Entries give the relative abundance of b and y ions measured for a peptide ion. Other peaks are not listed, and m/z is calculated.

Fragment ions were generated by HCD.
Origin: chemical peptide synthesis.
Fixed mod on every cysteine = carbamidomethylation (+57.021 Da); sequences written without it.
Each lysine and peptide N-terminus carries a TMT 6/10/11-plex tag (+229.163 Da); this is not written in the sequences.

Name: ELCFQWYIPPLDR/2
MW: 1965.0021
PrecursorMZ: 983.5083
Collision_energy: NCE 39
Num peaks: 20
175.1190 99 y1
290.1459 8 y2
359.2128 90 b1
403.2299 3 y3
472.2969 42 b2
500.2827 18 y4
597.3355 90 y5
632.3275 61 b3
710.4196 14 y6
779.3959 35 b4
873.4828 14 y7
907.4545 100 b5
1059.5621 14 y8
1093.5338 34 b6
1187.6207 6 y9
1256.5972 18 b7
1334.6892 7 y10
1369.6812 4 b8
1494.7198 9 y11
1607.8040 8 y12

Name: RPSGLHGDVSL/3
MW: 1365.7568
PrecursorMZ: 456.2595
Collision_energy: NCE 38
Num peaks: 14
110.0706 18 H immonium
132.1019 14 y1
193.6393 2 b1++
219.1339 12 y2
314.1924 1 b4++
370.7345 12 b5++
386.2713 2 b1
439.2639 11 b6++
467.7747 9 b7++
525.2881 100 b8++
574.8223 3 b9++
618.3383 1 b10++
627.3776 1 b4
740.4617 4 b5

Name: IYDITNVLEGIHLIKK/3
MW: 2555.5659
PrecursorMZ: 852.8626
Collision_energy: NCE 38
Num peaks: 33
343.2543 53 b1
376.2757 52 y1
423.8125 5 y3++
480.3545 17 y4++
506.3176 20 b2
548.8840 100 y5++
605.4260 9 y6++
621.3445 89 b3
633.9368 53 y7++
698.4580 16 y8++
733.5336 48 y2
734.4286 26 b4
755.0001 18 y9++
799.4430 24 b12++
804.5343 5 y10++
835.4763 22 b5
846.6177 54 y3
855.9850 9 b13++
861.5557 10 y11++
912.0796 10 y12++
949.5192 52 b6
959.7018 42 y4
968.6216 22 y13++
1048.5876 42 b7
1091.1560 3 b15++
1096.7606 35 y5
1107.6667 23 y15++
1161.6716 10 b8
1266.8662 9 y7
1290.7142 10 b9
1347.7357 13 b10
1395.9088 9 y8
1460.8198 14 b11

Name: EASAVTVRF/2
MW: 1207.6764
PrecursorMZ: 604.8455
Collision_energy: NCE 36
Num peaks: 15
166.0863 6 y1
322.1874 8 y2
359.2128 40 b1
421.2558 13 y3
430.2499 19 b2
517.2819 29 b3
522.3035 44 y4
588.3190 100 b4
621.3719 6 y5
687.3875 84 b5
692.4090 9 y6
779.4410 16 y7
788.4351 64 b6
850.4781 44 y8
887.5035 13 b7

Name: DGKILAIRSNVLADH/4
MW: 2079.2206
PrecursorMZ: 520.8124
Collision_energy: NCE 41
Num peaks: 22
156.0768 100 y1
271.1037 20 y2
342.1408 9 y3
345.1971 10 b1
380.2419 8 b3++
436.7839 14 b4++
442.6272 4 b8+++
455.2249 5 y4
471.6378 1 b9+++
493.3260 18 b5++
509.6521 15 b10+++
528.8445 26 b6++
542.6749 11 b11+++
554.2933 1 y5
579.3508 1 y14+++
580.3696 16 b12+++
585.3865 8 b7++
604.0487 9 b13+++
642.3910 46 b14+++
763.9746 4 b10++
813.5088 5 b11++
870.0508 1 b12++

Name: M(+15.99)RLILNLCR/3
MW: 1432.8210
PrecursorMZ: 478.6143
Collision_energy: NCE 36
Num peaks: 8
175.1190 88 y1
335.1496 25 y2
493.8046 25 b6++
529.3186 62 y8++
562.2766 100 y4
675.3607 100 y5
788.4447 38 y6
901.5288 25 y7

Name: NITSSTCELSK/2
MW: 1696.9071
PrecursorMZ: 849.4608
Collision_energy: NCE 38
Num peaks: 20
344.2131 100 b1
376.2757 47 y1
457.2972 45 b2
463.3078 44 y2
558.3448 33 b3
576.3918 28 y3
645.3769 17 b4
705.4344 13 y4
732.4089 15 b5
833.4566 7 b6
865.4651 16 y5
966.5128 14 y6
993.4872 7 b7
1053.5448 8 y7
1122.5299 20 b8
1140.5768 20 y8
1235.6139 7 b9
1241.6245 19 y9
1322.6460 6 b10
1354.7085 6 y10

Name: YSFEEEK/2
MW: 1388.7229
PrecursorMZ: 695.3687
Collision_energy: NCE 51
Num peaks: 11
376.2757 39 y1
393.2336 100 b1
480.2656 77 b2
505.3183 17 y2
627.3340 21 b3
634.3609 7 y3
756.3766 19 b4
763.4035 3 y4
885.4192 4 b5
910.4719 2 y5
997.5040 1 y6

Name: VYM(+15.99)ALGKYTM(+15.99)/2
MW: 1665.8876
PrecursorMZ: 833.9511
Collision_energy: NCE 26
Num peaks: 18
166.0532 6 y1
267.1009 5 y2
329.2386 92 b1
430.1642 5 y3
492.3019 35 b2
619.3726 38 b7++
639.3373 23 b3
669.8354 5 y9++
700.9042 62 b8++
710.3745 20 b4
751.4281 100 b9++
823.4586 39 b5
844.4436 48 y5
880.4800 8 b6
957.5276 19 y6
1028.5648 22 y7
1175.6002 11 y8
1338.6635 26 y9

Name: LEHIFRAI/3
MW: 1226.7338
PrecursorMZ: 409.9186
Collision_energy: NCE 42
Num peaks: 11
132.1019 3 y1
203.1390 3 y2
305.1815 8 b3++
343.2543 62 b1
359.2401 7 y3
378.7294 1 y6++
472.2969 100 b2
506.3085 57 y4
609.3558 16 b3
619.3926 21 y5
756.4515 2 y6

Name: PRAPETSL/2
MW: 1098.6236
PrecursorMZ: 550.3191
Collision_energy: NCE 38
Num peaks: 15
132.1019 29 y1
219.1339 67 y2
320.1816 10 y3
326.2106 19 b4++
390.7319 100 b5++
441.2558 54 b6++
483.3241 1 b2
484.7718 74 b7++
546.2770 24 y5
554.3612 18 b3
617.3141 2 y6
651.4139 1 b4
780.4565 28 b5
881.5042 11 b6
968.5363 7 b7

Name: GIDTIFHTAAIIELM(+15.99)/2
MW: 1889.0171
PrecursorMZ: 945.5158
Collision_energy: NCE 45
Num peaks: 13
166.0532 34 y1
279.1373 11 y2
287.1917 9 b1
400.2757 9 b2
507.2845 28 b7++
515.3027 77 b3
557.8083 29 b8++
593.3269 9 b9++
616.3503 87 b4
628.8455 8 b10++
729.4344 100 b5
876.5028 94 b6
1013.5618 3 b7

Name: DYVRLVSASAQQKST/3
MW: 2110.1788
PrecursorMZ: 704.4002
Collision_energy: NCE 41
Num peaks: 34
120.0655 7 y1
207.0975 8 y2
345.1971 96 b1
382.2186 76 b4++
438.7607 15 b5++
488.2949 17 b6++
508.2605 100 b2
531.8109 21 b7++
564.3555 69 y3
567.3295 18 b8++
607.3289 67 b3
610.8455 42 b9++
646.3640 33 b10++
692.4140 64 y4
710.3933 56 b11++
752.9359 7 y12++
763.4300 12 b4
774.4226 38 b12++
802.4701 12 y13++
820.4726 35 y5
876.5141 12 b5
884.0018 42 y14++
891.5097 26 y6
975.5825 10 b6
978.5417 74 y7
1049.5789 14 y8
1133.6516 10 b8
1136.6108 25 y9
1220.6836 14 b9
1235.6793 10 y10
1291.7208 17 b10
1348.7633 8 y11
1419.7793 17 b11
1547.8379 15 b12